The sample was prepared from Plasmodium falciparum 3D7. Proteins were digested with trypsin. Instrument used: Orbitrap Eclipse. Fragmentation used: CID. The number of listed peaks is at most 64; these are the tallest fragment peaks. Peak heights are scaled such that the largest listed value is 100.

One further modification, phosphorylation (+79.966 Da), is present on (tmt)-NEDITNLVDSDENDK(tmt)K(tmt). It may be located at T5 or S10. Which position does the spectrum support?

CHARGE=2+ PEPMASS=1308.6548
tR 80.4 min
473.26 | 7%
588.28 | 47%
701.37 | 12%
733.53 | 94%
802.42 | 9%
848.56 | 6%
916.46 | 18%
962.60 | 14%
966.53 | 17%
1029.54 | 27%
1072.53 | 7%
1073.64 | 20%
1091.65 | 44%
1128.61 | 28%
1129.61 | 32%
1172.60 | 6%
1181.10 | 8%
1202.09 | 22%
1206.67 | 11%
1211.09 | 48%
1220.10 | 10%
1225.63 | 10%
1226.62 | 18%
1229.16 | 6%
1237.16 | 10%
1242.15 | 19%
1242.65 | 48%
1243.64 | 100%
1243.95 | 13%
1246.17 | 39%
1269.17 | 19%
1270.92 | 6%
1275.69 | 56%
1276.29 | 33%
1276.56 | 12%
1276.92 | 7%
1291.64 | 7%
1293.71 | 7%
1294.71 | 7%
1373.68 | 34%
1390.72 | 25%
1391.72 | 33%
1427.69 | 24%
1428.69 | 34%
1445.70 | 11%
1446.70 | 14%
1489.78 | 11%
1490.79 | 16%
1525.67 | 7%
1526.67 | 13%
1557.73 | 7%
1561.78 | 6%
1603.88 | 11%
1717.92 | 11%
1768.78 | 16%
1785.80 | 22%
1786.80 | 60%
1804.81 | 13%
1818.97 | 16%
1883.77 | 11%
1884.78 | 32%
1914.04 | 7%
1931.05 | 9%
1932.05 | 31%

The residue carrying it is S10: (tmt)-NEDITNLVDS(ph)DENDK(tmt)K(tmt). Ion(s) b8 at 1128.61, b9 at 1243.64 and y7 at 1373.68: match for S10, no match for T5.

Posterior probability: 99%
Labelled peaks: [(1243.64, "b9"), (733.53, "y2"), (1275.69, "y7-H3PO4"), (588.28, "b3"), (1091.65, "y5"), (1428.69, "b11-H3PO4 isotope"), (1373.68, "y7"), (1391.72, "y8-H3PO4 isotope"), (1129.61, "b8 isotope"), (1128.61, "b8"), (1029.54, "b7"), (1390.72, "y8-H3PO4"), (1427.69, "b11-H3PO4"), (1785.80, "b14-H3PO4"), (1073.64, "y5-H2O"), (916.46, "b6"), (1490.79, "y9-H3PO4 isotope"), (962.60, "y4"), (1526.67, "b11 isotope"), (701.37, "b4"), (1489.78, "y9-H3PO4"), (1883.77, "b14"), (1206.67, "y6"), (1225.63, "b9-H2O"), (802.42, "b5"), (1931.05, "y13-H3PO4"), (473.26, "b2"), (1525.67, "b11"), (1072.53, "y14++"), (848.56, "y3")]